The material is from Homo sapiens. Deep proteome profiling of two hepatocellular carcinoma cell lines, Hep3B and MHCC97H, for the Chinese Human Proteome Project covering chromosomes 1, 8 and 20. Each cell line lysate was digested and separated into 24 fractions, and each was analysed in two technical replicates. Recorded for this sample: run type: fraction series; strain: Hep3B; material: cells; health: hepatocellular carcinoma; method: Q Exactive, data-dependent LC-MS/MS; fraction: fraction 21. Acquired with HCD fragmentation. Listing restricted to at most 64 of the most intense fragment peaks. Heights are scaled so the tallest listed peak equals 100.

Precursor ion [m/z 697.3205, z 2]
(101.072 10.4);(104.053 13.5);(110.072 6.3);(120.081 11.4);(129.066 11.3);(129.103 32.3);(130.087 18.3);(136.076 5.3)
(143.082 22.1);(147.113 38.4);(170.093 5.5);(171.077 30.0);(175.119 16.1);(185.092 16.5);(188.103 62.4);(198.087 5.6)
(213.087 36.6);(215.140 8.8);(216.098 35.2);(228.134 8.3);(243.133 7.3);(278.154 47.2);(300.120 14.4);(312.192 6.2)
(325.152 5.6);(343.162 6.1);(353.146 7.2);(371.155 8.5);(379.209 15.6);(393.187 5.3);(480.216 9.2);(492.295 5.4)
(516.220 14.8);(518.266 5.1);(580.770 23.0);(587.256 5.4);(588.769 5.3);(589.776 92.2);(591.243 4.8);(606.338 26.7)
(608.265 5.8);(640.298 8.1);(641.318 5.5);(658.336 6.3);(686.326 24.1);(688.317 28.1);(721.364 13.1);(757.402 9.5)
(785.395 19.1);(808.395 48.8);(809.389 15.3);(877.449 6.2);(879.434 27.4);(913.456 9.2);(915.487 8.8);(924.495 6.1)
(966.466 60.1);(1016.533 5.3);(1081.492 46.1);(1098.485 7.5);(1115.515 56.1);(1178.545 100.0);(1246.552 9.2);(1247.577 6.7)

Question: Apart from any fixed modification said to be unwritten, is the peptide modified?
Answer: No modifications to list.

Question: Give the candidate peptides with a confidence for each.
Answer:
1. NTPDSASDNLGFR (secure, 99%)

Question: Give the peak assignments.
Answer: 1178.545 is y11, 589.776 is y11++, 188.103 is a2, 966.466 is y9, 808.395 is y7, 1081.492 is y10, 213.087 is internal PD, 216.098 is b2, 688.317 is p-H2O++, 879.434 is y8, 606.338 is y5, 580.770 is y11-H2O++, 185.092 is internal PD-CO, 175.119 is y1, 379.209 is y3, 300.120 is internal PDS, 721.364 is y6, 120.081 is imm F, 371.155 is internal PDSA, 228.134 is internal NL, 640.298 is y12++, 343.162 is internal DNL, 198.087 is b2-H2O, 492.295 is y4

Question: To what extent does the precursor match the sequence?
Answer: m/z (calc) = 697.3208; error = -0.4 ppm.